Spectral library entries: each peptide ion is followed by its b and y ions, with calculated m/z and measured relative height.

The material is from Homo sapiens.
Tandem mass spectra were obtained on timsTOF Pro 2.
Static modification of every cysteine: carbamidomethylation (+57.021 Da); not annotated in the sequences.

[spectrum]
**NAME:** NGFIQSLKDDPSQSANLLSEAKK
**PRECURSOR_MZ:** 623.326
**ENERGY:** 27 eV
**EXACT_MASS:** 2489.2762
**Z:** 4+
# m/z,интенсивность,отнесение
319.140,61.8,b3+
394.747,51.8,y7++
432.224,32.6,b4+
451.769,42.7,y8++
530.803,100.0,y10++
559.777,62.8,b10++
562.320,37.5,y5+
594.833,47.6,y11++
675.404,37.8,y6+
686.875,52.1,y13++
788.488,38.2,y7+
801.902,61.1,y15++
851.905,33.7,b16++
865.950,53.5,y16++
902.531,68.1,y8+
922.492,38.9,y17++
966.008,63.2,y18++
973.568,23.6,y9+
1030.037,37.5,y19++
1060.600,19.4,y10+
1118.548,41.3,b10+
1188.658,4.5,y11+

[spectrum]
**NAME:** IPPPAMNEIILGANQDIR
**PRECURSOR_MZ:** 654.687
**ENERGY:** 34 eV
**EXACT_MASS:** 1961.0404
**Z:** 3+
# m/z,интенсивность,отнесение
476.287,31.6,b5+
607.327,46.1,b6+
645.331,23.8,y5+
716.369,23.4,y6+
721.370,51.7,b7+
773.390,100.0,y7+
850.413,45.7,b8+
886.474,50.2,y8+
963.497,64.7,b9+
999.558,42.7,y9+
1076.581,24.2,b10+

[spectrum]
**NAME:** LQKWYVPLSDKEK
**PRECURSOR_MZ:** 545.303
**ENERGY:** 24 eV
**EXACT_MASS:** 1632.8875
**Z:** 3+
# m/z,интенсивность,отнесение
360.197,93.9,b5++
458.258,64.6,b7++
458.261,66.2,y8++
514.800,50.2,b8++
519.277,13.3,y4+
606.309,43.0,y5+
719.388,89.0,b5+
719.393,100.0,y6+
915.509,19.0,b7+
915.515,39.2,y8+

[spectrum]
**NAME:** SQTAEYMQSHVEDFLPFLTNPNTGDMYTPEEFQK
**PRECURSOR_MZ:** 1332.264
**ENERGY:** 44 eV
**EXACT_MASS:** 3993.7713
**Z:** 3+
# m/z,интенсивность,отнесение
422.240,22.4,y3+
551.282,58.6,y4+
777.378,59.2,y6+
878.425,43.1,y7+
883.888,28.7,b15++
932.415,46.6,b16++
992.951,68.4,y17++
1005.949,74.1,b17++
1062.491,100.0,b18++
1113.015,42.5,b19++
1115.012,85.1,y19++

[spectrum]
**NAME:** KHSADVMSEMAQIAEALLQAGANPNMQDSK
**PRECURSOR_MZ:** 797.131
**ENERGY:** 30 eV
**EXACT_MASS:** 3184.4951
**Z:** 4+
# m/z,интенсивность,отнесение
467.208,67.1,y8++
477.230,91.0,y4+
638.326,47.8,b6+
658.292,64.5,b12++
714.834,38.7,b13++
743.870,68.4,y14++
769.366,33.5,b7+
819.367,75.5,y7+
850.393,60.6,b16++
879.428,100.0,y17++
906.935,86.5,b17++
933.409,45.2,y8+
985.441,21.9,b9+
1027.506,68.4,b19++
1061.468,74.9,y10+
1132.505,47.8,y11+
1184.075,60.0,b23++
1187.518,16.8,b11+
1260.564,5.8,y12+

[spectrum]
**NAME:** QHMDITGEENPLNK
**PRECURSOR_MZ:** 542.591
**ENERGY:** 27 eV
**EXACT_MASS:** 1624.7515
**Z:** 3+
# m/z,интенсивность,отнесение
261.156,40.8,y2+
266.125,27.5,b2+
374.240,25.6,y3+
397.165,29.6,b3+
456.698,23.7,b8++
471.293,100.0,y4+
501.249,19.4,y9++
512.192,36.7,b4+
521.219,27.1,b9++
585.336,81.0,y5+
625.276,43.7,b5+
714.378,52.3,y6+
726.324,18.5,b6+
783.345,52.3,b7+
843.421,30.0,y7+
900.442,50.4,y8+
912.388,3.5,b8+
1001.490,12.5,y9+
1041.431,7.3,b9+

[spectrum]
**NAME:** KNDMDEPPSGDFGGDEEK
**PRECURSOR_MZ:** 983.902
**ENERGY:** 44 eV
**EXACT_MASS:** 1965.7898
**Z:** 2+
# m/z,интенсивность,отнесение
358.172,51.4,b3+
489.213,84.1,b4+
577.246,54.2,y5+
604.240,61.7,b5+
634.268,78.5,y6+
733.282,26.2,b6+
781.336,49.5,y7+
1040.417,32.7,y10+
1137.469,94.4,y11+
1186.468,77.6,b11+
1234.522,46.7,y12+
1363.565,100.0,y13+

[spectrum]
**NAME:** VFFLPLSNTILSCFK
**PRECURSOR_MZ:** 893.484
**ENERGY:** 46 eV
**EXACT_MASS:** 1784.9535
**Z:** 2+
# m/z,интенсивность,отнесение
247.144,76.6,b2+
394.213,77.6,b3+
507.297,80.4,b4+
541.244,86.9,y4+
654.328,100.0,y5+
804.465,56.1,b7+
868.460,67.3,y7+
982.503,96.2,y8+
1069.535,54.2,y9+
1279.672,80.4,y11+
1539.824,21.5,y13+

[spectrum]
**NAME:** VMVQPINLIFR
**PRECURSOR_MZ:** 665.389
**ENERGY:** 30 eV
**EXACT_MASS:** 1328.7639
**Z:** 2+
# m/z,интенсивность,отнесение
231.116,12.6,b2+
322.187,3.8,y2+
330.185,10.3,b3+
435.271,2.9,y3+
458.243,11.3,b4+
548.355,6.0,y4+
555.296,4.4,b5+
662.398,4.0,y5+
668.380,2.7,b6+
775.482,3.1,y6+
782.423,2.5,b7+
872.535,100.0,y7+
895.507,1.6,b8+
1000.594,18.9,y8+
1008.591,3.7,b9+
1099.662,8.4,y9+
1230.703,2.6,y10+

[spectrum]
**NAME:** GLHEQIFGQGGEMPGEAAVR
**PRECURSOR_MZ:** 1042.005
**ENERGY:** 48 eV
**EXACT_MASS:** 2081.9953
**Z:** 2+
# m/z,интенсивность,отнесение
308.172,56.0,b3+
416.262,100.0,y4+
437.214,58.7,b4+
565.273,80.7,b5+
678.357,72.5,b6+
699.378,75.2,y7+
825.425,46.8,b7+
830.419,43.1,y8+
882.447,89.0,b8+
1010.505,67.9,b9+
1073.504,56.0,y11+
1201.563,92.7,y12+
1258.584,37.6,y13+
1405.653,78.9,y14+

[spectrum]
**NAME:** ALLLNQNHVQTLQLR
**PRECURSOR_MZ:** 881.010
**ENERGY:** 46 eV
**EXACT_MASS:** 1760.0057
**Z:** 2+
# m/z,интенсивность,отнесение
288.203,23.7,y2+
298.213,30.7,b3+
411.297,25.0,b4+
416.262,21.3,y3+
529.346,54.7,y4+
630.393,29.3,y5+
653.398,36.0,b6+
758.452,100.0,y6+
767.441,31.3,b7+
857.520,46.3,y7+
904.500,24.3,b8+
994.579,35.7,y8+
1003.568,27.3,b9+
1108.622,13.0,y9+
1131.627,8.0,b10+
1236.681,48.7,y10+
1350.724,28.3,y11+
1473.817,19.0,b13+

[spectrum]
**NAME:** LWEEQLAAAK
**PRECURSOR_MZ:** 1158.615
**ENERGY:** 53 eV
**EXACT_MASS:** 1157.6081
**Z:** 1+
# m/z,интенсивность,отнесение
289.187,46.9,y3+
558.256,77.2,b4+
601.367,100.0,y6+
686.314,55.9,b5+
730.409,58.6,y7+
799.398,49.7,b6+
859.452,52.4,y8+
870.436,53.8,b7+
941.473,55.9,b8+
1012.510,51.7,b9+
1045.531,38.6,y9+

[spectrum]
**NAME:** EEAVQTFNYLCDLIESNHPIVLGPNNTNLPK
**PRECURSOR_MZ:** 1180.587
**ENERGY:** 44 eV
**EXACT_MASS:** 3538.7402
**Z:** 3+
# m/z,интенсивность,отнесение
429.198,100.0,b4+
557.257,88.1,b5+
658.304,43.4,b6+
897.479,36.8,y8+
919.416,28.3,b8+
922.487,72.4,y17++
1082.479,80.9,b9+
1195.563,29.6,b10+
1370.668,55.3,b24++
1376.790,48.0,y13+

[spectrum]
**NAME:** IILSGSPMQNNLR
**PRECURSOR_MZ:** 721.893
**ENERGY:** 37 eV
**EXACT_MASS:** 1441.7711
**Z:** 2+
# m/z,интенсивность,отнесение
427.292,69.7,b4+
516.289,15.6,y4+
571.345,45.1,b6+
775.388,59.0,y6+
872.441,88.5,y7+
959.473,57.4,y8+
1016.494,52.4,y9+
1103.526,50.0,y10+
1216.610,100.0,y11+
1329.694,16.4,y12+